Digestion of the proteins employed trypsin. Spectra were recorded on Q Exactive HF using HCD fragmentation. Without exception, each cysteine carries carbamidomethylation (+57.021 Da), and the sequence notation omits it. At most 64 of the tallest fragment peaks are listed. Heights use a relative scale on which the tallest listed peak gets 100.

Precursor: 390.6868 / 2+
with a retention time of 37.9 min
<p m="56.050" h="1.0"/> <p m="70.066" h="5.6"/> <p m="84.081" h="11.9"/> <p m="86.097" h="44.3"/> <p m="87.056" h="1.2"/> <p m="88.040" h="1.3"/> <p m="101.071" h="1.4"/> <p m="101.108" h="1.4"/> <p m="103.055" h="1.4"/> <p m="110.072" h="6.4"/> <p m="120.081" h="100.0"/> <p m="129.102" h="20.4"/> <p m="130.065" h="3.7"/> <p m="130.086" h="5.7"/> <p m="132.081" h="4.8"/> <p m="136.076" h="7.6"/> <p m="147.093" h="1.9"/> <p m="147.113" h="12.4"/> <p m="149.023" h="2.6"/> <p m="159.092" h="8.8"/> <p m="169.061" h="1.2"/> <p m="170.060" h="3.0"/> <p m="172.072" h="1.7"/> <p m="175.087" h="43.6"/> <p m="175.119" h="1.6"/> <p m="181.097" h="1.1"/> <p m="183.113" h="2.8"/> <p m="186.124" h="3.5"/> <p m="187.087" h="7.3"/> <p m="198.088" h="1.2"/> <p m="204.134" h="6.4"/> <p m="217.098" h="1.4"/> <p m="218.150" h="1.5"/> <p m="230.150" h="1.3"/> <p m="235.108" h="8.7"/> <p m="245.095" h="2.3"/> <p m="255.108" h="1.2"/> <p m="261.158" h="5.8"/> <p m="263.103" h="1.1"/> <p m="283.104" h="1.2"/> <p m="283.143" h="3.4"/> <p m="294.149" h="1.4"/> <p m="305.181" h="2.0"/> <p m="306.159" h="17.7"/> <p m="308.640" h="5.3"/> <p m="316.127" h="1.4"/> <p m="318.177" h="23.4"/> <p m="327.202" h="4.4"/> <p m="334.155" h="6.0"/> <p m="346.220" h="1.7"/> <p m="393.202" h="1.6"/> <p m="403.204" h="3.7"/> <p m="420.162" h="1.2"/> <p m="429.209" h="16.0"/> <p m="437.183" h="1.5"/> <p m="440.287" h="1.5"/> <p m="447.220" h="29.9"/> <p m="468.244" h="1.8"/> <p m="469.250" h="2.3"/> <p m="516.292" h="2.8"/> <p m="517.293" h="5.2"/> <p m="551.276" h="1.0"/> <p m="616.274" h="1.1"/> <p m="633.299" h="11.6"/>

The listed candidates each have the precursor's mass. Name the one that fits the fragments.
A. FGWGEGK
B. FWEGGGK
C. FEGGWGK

Option B, FWEGGGK. Number of matched b and y ions: 3 for A, 7 for B and 3 for C.

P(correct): 0.99
Fragment ions: 120.081 is imm F, 447.220 is y5, 318.177 is y4, 129.102 is y1-H2O, 306.159 is a2, 429.209 is y5-H2O, 147.113 is y1, 84.081 is imm K-NH3, 633.299 is y6, 159.092 is imm W, 204.134 is y2, 334.155 is b2, 261.158 is y3, 130.086 is y1-NH3, 308.640 is y6-NH3++, 186.124 is y2-H2O, 172.072 is int. GGG, 316.127 is int. WE, 101.108 is imm K, 616.274 is y6-NH3